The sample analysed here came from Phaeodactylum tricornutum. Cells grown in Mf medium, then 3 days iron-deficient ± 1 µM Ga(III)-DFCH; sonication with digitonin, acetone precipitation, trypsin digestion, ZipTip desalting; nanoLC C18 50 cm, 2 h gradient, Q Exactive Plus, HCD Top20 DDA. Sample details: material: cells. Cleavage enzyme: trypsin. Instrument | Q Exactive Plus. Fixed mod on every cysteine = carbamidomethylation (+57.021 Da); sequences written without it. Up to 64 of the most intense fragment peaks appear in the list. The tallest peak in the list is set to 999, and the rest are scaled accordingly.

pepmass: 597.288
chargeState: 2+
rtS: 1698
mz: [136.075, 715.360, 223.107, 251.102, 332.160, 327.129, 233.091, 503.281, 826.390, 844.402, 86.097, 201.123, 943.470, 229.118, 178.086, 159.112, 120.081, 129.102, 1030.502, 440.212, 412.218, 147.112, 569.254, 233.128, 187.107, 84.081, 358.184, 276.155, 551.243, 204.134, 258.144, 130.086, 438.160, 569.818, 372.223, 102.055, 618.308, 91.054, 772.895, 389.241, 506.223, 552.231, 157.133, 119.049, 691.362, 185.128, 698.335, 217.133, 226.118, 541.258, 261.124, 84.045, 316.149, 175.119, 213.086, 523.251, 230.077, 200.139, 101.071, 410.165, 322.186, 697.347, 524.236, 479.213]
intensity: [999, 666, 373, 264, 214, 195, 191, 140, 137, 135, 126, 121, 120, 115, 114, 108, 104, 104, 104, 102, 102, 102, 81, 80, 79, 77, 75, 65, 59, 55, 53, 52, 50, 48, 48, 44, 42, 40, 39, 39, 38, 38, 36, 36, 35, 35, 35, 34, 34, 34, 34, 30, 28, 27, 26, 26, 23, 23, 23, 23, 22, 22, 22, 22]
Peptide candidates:
1. YSVEPDNIEK (prob. 99%)
Modifications: none; Formula: C52H80N12O20; Theoretical neutral mass: 1192.5612 Da; Explained intensity: 80%; Bond coverage: 9 of 9; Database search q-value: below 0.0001; Protein match: Uncharacterized protein (PTTT1_LOCUS14919, A0A8J9T9T7); Location: 4-13; Measured neutral mass: 1192.561 Da
Annotation: 147.112 [y1]; 276.155 [y2]; 389.241 [y3]; 503.281 [y4]; 618.308 [y5]; 715.360 [y6]; 358.184 [y6²⁺]; 844.402 [y7]; 943.470 [y8]; 1030.502 [y9]; 251.102 [b2]; 479.213 [b4]; 129.102 [y1-H2O]; 130.086 [y1-NH3]; 258.144 [y2-H2O]; 697.347 [y6-H2O]; 698.335 [y6-NH3]; 826.390 [y7-H2O]; 233.091 [b2-H2O]; 332.160 [b3-H2O]; 223.107 [a2]; 159.112 [internal SV-CO]; 187.107 [internal SV]; 201.123 [internal VE-CO]; 213.086 [internal PD]; 229.118 [internal VE]; 230.077 [internal DN]; 316.149 [internal SVE]; 327.129 [internal PDN]; 440.212 [internal PDNI]; 569.254 [internal PDNIE]; 84.045 [imm(E-H2O)]; 84.081 [imm(K-NH3)]; 86.097 [imm(L/I)]; 102.055 [imm(E)]; 136.075 [imm(Y)]